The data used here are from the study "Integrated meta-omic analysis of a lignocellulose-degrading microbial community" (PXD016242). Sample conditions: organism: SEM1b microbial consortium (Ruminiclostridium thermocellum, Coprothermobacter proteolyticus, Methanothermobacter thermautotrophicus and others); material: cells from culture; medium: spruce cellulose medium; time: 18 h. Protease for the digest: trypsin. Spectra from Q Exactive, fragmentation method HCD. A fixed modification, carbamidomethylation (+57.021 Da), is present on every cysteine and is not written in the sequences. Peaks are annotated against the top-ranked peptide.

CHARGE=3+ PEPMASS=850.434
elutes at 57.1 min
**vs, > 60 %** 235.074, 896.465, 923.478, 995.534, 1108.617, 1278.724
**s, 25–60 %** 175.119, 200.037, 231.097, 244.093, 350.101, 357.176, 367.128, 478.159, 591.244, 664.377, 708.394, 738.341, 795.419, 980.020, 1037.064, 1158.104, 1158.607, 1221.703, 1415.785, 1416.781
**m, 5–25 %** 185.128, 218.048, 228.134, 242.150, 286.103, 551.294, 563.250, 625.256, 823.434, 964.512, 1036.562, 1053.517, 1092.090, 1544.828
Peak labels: y1 +R at 175.12; y4 +NYV at 551.29; y5 +L at 664.38; y6 +M at 795.42; y7 +T at 896.47; y8 +V at 995.53; y9 +I at 1108.62; y10 +I at 1221.70; y11 +G at 1278.72; y12 +H at 1415.79; y12^2 at 708.39; y13 +E at 1544.83; y14^2 +T at 823.43; y16^2 +AE at 923.48; y17^2 +I at 980.02; y18^2 +L at 1036.56; y20^2 +DQ at 1158.10; b2 +SM[Oxidation] at 235.07; b3 +D at 350.10; b4 +Q at 478.16; b5 +L at 591.24; b3-CH4SO at 286.10; a5 at 563.25; internal IA at 185.13; internal LN at 228.13; internal ET at 231.10; internal QL at 242.15; internal DQ at 244.09; internal DQL at 357.18; y18^2 isotope at 1037.06; y20^2 isotope at 1158.61; y12 isotope at 1416.78
Potential peptides: {"SM[Oxidation]DQLIAETEHGIIVTMLNYVR": "90%"}
Formula: C110H181N29O36S2
Explained intensity: 87%
Cleavages seen: 17 of 21
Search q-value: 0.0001
Protein: TldD/PmbA family protein, putative (COPRO5265_0060, B5Y6N5)
Protein positions: 345-366
Observed mass: 2548.280 Da